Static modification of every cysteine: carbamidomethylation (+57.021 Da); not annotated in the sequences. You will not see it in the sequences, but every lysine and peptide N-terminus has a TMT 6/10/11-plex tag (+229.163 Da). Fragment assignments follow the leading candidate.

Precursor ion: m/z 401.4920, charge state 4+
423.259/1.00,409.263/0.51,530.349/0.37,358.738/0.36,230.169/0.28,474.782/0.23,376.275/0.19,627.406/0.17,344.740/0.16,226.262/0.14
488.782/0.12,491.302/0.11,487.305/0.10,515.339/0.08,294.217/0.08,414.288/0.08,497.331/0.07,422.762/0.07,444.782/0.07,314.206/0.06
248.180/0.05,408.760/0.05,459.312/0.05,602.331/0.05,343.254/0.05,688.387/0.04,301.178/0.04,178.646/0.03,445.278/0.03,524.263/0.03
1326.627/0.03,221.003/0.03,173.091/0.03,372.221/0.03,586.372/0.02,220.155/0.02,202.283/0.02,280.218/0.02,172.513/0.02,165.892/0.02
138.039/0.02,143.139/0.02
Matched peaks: y1 +K at 376.275 | y2 +T(-h2o) at 459.312 | y3 +A at 530.349 | y4 +P at 627.406 | y4++ at 314.206 | b1++ +K at 294.217 | b2++ +E at 358.738 | b3++ +E at 423.259 | b4++ +M at 488.782 | intact tag at 230.169
Best hit: KEEMPAT(-h2o)K (0.90)
Intensity explained: 54%
Species: Homo sapiens
Precursor neutral mass: 1601.939 Da
Order not fixed by the main ion series: none

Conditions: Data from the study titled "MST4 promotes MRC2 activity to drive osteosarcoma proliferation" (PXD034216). Origin (species): Homo sapiens. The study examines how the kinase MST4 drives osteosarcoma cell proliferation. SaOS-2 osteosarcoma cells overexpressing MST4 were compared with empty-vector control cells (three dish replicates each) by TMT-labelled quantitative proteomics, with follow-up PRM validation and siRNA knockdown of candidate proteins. Experimental condition: strain: SaOS-2; material: osteosarcoma cells; tmt mix: MST4 overexpression and empty vector control, three replicates each. Proteins were digested with trypsin. Setup: Orbitrap Fusion, HCD.